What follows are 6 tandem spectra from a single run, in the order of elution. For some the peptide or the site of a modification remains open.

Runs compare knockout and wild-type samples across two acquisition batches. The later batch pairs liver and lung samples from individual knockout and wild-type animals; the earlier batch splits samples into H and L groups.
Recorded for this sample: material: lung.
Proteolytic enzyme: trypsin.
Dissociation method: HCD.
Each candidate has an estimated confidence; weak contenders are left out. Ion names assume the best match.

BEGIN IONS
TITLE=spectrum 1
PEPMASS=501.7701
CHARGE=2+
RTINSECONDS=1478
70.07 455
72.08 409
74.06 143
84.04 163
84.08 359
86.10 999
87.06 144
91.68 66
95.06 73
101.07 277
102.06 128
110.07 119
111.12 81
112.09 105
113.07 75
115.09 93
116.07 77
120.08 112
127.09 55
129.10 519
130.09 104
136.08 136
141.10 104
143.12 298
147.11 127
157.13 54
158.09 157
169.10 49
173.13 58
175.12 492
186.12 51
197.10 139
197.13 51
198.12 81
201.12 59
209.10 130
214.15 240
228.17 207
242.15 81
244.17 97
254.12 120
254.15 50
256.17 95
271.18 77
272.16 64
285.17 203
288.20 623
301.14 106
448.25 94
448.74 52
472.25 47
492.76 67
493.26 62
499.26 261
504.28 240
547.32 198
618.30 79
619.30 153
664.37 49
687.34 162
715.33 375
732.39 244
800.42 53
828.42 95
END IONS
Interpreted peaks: [(84.04, "immonium E-18"), (86.10, "immonium L/I"), (87.06, "a1"), (102.06, "immonium E"), (112.09, "immonium R-17"), (158.09, "y1-17"), (175.12, "y1"), (254.12, "b2-17"), (271.18, "y2-17"), (288.20, "y2"), (472.25, "int RLDS"), (492.76, "prec-18^2+"), (493.26, "prec-17^2+"), (499.26, "b4"), (504.28, "y4"), (619.30, "y5"), (687.34, "a6"), (715.33, "b6"), (732.39, "y6"), (800.42, "a7"), (828.42, "b7")]
ID: (cam)-GRLDSELR, 0.65
Measured neutral mass: 1001.526 Da

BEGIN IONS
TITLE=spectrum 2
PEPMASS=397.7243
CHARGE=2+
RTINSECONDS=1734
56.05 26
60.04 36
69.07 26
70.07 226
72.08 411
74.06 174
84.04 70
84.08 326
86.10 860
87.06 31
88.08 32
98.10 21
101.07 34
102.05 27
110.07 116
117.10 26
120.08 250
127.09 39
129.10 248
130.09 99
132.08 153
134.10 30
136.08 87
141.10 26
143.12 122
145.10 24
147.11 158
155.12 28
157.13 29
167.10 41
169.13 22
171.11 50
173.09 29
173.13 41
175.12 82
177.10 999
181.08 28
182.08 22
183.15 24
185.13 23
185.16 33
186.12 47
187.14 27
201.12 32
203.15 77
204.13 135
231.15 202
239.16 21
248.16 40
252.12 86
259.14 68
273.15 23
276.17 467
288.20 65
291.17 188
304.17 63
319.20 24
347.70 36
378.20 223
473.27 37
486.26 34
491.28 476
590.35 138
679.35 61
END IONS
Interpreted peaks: [(60.04, "immonium S"), (72.08, "immonium V"), (84.08, "immonium K-17"), (86.10, "immonium L/I"), (120.08, "immonium F"), (129.10, "y1-18"), (130.09, "y1-17"), (147.11, "y1"), (173.13, "int LS-28"), (177.10, "a1"), (186.12, "y2-18"), (201.12, "int LS"), (204.13, "y2"), (273.15, "y3-18"), (276.17, "a2"), (291.17, "y3"), (304.17, "b2"), (378.20, "y4"), (473.27, "y5-18"), (486.26, "b4-18"), (491.28, "y5"), (590.35, "y6")]
ID: (cam)-FVLSSGK, 0.85
Error: +0.8 ppm
Backbone bonds with an ion: 6 of 6
Measured neutral mass: 793.434 Da

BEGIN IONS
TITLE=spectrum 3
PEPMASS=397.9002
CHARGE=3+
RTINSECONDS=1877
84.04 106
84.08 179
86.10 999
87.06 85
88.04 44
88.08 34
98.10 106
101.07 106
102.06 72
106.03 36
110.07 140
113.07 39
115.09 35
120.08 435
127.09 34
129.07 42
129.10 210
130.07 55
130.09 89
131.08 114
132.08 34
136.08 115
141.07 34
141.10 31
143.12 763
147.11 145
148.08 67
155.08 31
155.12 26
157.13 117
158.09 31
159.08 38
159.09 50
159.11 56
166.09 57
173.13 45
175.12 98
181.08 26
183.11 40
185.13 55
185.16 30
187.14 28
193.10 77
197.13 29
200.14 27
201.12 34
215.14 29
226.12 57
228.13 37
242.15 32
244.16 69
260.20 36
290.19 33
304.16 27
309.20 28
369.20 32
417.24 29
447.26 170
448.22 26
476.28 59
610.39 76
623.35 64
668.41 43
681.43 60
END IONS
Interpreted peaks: [(84.04, "immonium Q-17"), (84.08, "immonium K-17"), (86.10, "immonium L/I"), (101.07, "immonium Q"), (110.07, "immonium H"), (129.07, "int GA"), (129.10, "y1-18"), (130.09, "y1-17"), (143.12, "a1"), (147.11, "y1"), (159.11, "y3^2+"), (200.14, "a2"), (226.12, "int PQ"), (228.13, "b2"), (260.20, "y2"), (447.26, "y8^2+"), (668.41, "y6")]
ID: (cam)-LGAPQTHLGLK, 0.75
Measured neutral mass: 1190.679 Da

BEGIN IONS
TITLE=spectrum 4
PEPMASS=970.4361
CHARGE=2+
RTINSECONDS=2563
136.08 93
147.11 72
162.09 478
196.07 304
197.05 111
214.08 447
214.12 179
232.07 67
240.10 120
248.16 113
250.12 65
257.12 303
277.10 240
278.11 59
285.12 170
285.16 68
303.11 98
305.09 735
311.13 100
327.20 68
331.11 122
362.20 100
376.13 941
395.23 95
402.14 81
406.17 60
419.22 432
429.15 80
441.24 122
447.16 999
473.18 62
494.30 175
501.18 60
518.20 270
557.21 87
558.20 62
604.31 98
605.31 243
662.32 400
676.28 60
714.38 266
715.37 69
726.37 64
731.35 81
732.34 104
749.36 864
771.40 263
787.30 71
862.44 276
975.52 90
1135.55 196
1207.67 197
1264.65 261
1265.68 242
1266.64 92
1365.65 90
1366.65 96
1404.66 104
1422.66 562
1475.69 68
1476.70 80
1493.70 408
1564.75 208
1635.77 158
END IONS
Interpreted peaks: [(147.11, "y1"), (214.12, "int AAA"), (232.07, "int C(cam)A"), (248.16, "y2"), (277.10, "a2"), (303.11, "int C(cam)AA"), (305.09, "b2"), (362.20, "y3"), (376.13, "b3"), (419.22, "y4"), (429.15, "b4-18"), (447.16, "b4"), (518.20, "b5"), (557.21, "b6-18"), (605.31, "y5"), (662.32, "y6"), (676.28, "b7"), (731.35, "y7-18"), (749.36, "y7"), (787.30, "b8-18"), (862.44, "y8"), (975.52, "y9"), (1135.55, "y10"), (1365.65, "y12"), (1366.65, "y12 M+1"), (1404.66, "y13-18"), (1422.66, "y13"), (1475.69, "y14-18"), (1476.70, "y14-18 M+1"), (1493.70, "y14"), (1564.75, "y15"), (1635.77, "y16")]
ID: (cam)-SC(cam)AAAGTEC(cam)LISGWGNTK, 0.75
Measured neutral mass: 1938.858 Da

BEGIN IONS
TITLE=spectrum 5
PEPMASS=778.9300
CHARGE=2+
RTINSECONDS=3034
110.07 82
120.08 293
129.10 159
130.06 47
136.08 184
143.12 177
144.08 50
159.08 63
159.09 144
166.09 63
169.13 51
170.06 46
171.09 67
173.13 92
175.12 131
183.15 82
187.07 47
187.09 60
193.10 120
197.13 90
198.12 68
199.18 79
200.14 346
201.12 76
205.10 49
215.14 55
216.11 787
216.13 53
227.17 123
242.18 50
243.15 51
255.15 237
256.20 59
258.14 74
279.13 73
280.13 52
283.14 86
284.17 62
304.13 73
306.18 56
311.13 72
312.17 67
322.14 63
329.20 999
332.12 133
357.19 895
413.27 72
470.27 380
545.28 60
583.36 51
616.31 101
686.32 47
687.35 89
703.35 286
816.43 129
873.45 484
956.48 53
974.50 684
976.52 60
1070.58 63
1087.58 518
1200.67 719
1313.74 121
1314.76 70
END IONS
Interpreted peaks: [(159.08, "int TG"), (159.09, "immonium W"), (173.13, "int IS-28"), (175.12, "y1"), (197.13, "int LT-18"), (199.18, "int LL-28"), (201.12, "int IS"), (215.14, "int LT"), (216.11, "a1"), (227.17, "int LL"), (258.14, "int GIS"), (329.20, "a2"), (357.19, "b2"), (470.27, "b3"), (545.28, "y4"), (583.36, "b4"), (616.31, "y5"), (686.32, "y6-17"), (703.35, "y6"), (816.43, "y7"), (873.45, "y8"), (974.50, "y9"), (1087.58, "y10"), (1200.67, "y11")]
ID: (cam)-WLLLTGISAQQNR, 0.70
Measured neutral mass: 1555.845 Da

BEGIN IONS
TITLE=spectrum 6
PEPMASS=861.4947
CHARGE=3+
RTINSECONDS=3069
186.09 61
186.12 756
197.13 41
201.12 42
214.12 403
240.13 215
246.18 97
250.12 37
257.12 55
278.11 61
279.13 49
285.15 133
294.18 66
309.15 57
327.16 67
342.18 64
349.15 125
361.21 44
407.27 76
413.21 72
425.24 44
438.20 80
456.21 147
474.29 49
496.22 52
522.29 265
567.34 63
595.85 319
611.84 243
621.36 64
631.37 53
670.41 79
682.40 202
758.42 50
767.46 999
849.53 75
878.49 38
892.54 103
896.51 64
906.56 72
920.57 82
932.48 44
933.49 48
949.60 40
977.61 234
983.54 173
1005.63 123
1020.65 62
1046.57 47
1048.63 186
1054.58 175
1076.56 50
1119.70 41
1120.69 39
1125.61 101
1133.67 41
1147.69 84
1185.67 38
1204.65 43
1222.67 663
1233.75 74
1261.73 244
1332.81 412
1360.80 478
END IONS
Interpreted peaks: [(186.09, "int QG"), (186.12, "a2"), (197.13, "int VP"), (214.12, "b2"), (240.13, "int PAA"), (246.18, "y2"), (257.12, "int QGA"), (285.15, "b3"), (294.18, "int PPV"), (327.16, "int PAAS"), (342.18, "b4"), (361.21, "y3"), (407.27, "int PPVL"), (413.21, "b5"), (425.24, "int PVLD"), (456.21, "int PAASE"), (474.29, "y4"), (522.29, "int PPVLD"), (567.34, "b11^2+"), (595.85, "b12^2+"), (611.84, "y12^2+"), (621.36, "int PPVLDV"), (631.37, "b13^2+"), (670.41, "y6"), (682.40, "b7"), (767.46, "y7"), (878.49, "y8-18"), (892.54, "b9"), (896.51, "y8"), (983.54, "y9"), (1005.63, "b10"), (1046.57, "b22-17^2+"), (1054.58, "y10"), (1125.61, "y11"), (1133.67, "b11"), (1204.65, "y12-18"), (1222.67, "y12"), (1233.75, "a13"), (1261.73, "b13"), (1332.81, "a14"), (1360.80, "b14")]
ID: (cam)-GVAGALRPLLQGAVPAASEPPVLDVK, 0.70
Measured neutral mass: 2581.462 Da